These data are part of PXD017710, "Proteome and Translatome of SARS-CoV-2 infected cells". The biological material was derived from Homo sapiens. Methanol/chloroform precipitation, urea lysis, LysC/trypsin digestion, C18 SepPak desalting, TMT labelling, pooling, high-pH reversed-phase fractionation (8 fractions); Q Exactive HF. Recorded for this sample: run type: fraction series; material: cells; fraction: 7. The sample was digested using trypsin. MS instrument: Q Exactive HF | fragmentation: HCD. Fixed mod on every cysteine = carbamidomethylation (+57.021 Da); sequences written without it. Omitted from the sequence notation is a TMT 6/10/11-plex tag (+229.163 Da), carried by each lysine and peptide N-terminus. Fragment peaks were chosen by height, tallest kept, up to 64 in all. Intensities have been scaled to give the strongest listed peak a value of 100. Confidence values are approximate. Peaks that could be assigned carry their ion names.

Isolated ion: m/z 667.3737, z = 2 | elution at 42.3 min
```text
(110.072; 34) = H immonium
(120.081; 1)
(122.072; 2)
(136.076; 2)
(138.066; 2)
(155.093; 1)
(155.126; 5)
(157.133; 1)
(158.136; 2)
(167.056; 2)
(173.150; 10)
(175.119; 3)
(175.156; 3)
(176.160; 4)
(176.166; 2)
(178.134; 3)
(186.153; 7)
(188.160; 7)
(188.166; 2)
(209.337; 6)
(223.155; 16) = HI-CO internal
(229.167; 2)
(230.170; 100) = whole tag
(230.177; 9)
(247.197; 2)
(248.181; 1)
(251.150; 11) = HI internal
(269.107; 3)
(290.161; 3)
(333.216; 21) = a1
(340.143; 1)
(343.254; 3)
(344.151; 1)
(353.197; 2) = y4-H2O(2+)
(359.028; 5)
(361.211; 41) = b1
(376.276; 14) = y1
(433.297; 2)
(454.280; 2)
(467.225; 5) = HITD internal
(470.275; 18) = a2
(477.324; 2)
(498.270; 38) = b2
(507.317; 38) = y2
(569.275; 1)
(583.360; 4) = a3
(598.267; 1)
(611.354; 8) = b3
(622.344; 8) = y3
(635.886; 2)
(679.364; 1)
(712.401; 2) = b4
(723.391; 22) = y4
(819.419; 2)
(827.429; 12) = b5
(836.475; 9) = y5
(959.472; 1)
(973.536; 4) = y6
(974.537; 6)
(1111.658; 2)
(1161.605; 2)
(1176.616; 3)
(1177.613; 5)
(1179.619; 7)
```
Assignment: MHITDMK
Posterior probability: 99%
Competing matches: none
Molecular formula: C52[13C]8H102N12[15N]2O15S2
Mass error: +2.2 ppm
Intensity explained: 75%
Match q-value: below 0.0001
Residues the ladder does not order: none